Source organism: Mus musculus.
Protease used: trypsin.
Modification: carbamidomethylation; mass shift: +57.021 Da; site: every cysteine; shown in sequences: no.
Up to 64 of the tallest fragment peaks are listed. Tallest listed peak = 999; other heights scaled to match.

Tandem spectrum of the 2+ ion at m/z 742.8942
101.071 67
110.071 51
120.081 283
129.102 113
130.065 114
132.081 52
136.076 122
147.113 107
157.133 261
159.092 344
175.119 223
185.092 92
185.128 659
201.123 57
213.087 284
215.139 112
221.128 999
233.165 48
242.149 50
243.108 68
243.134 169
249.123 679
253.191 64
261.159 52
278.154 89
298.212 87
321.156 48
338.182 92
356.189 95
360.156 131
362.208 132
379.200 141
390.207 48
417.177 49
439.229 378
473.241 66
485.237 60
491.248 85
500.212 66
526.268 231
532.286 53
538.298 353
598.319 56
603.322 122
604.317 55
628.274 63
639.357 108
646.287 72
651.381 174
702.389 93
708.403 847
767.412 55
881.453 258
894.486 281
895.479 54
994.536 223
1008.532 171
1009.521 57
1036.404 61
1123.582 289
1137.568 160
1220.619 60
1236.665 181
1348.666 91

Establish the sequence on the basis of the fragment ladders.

The precursor at m/z 742.8942 with charge 2+ has a neutral mass of 1483.774 Da.

y-ion ladder, read starting at the C-terminus, from H2O plus a proton (19.018):
y1 147.113: +128.095 = K
y2 278.154: +131.041 = M
y3 379.200: +101.046 = T
y4 526.268: +147.068 = F
y5 639.357: +113.089 = L/I
y6 767.412: +128.055 = Q
y7 881.453: +114.041 = N
y8 994.536: +113.083 = L/I
y9 1123.582: +129.046 = E
y10 1236.665: +113.083 = L/I
Subtracting the last y ion from MH+: 248.12 = a gap that fits F + T (order open)

For the b series, read from the N-terminus and start from a proton (1.007):
b2 249.123: +248.116 = a gap that fits F + T (order open)
b3 362.208: +113.085 = L/I
b4 491.248: +129.040 = E

Together the steps give <248.116>LELNQLFTMK, with each open stretch written as its mass. L = Leu or Ile.

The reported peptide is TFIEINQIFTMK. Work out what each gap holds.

- TF: calculated 248.116, observed 248.116
Calculated mass 1483.774 Da; observed 1483.774 Da.

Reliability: 99%
Assigned peaks: 221.128 (a2) | 249.123 (b2) | 1123.582 (y9) | 120.081 (immonium F) | 881.453 (y7) | 526.268 (y4) | 994.536 (y8) | 1236.665 (y10) | 379.200 (y3) | 362.208 (b3) | 129.102 (y1-18) | 639.357 (y5) | 147.113 (y1) | 278.154 (y2) | 491.248 (b4) | 101.071 (immonium Q) | 473.241 (b4-18) | 485.237 (internal-EINQ) | 767.412 (y6)
Probably co-isolated: IAIPDFGTGAM[+15.9949]ENWGLVTYR (3+), giving 175.119 (y1) | 185.128 (b2) | 298.212 (b3) | 338.182 (y2) | 439.229 (y3) | 538.298 (y4) | 651.381 (y5) | 708.403 (y6) | 894.486 (y7) | 1008.532 (y8) | 1137.568 (y9)